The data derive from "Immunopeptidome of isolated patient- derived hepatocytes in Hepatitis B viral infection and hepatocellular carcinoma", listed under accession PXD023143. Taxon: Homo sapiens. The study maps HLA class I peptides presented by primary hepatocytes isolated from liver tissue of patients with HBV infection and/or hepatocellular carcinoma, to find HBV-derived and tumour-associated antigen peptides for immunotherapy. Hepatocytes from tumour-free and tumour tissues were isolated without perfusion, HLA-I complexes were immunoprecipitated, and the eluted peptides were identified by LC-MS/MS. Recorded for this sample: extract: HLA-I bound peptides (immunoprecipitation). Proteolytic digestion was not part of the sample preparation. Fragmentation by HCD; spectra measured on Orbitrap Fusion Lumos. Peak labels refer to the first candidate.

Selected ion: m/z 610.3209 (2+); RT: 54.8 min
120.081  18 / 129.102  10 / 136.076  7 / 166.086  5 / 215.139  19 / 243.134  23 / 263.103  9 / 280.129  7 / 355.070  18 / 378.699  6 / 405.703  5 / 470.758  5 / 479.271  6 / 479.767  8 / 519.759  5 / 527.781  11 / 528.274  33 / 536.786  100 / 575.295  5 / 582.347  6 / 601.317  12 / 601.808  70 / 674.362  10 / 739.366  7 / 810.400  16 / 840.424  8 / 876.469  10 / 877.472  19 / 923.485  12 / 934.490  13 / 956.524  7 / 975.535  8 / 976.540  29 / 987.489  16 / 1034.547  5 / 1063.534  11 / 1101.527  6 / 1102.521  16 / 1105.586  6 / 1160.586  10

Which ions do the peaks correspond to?
y1 +F 166.086, y2 +N 280.129, y7 934.490, y8 +E 1063.534, b5^2+ 378.699, b7^2+ +AL 470.758, b8^2+ +N 527.781, y2-NH3 263.103, b5-NH3 739.366, b6-NH3 810.400, b6-NH3^2+ 405.703, b7-NH3 923.485, parent-H2O^2+ 601.317, parent-NH3^2+ 601.808, Imm-F 120.081

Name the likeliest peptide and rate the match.
1) REWQRALNF [0.99]

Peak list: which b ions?
b5, b7 and b8.

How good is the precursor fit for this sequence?
That is an error of +1.2 ppm, since the calculated m/z is 610.3202.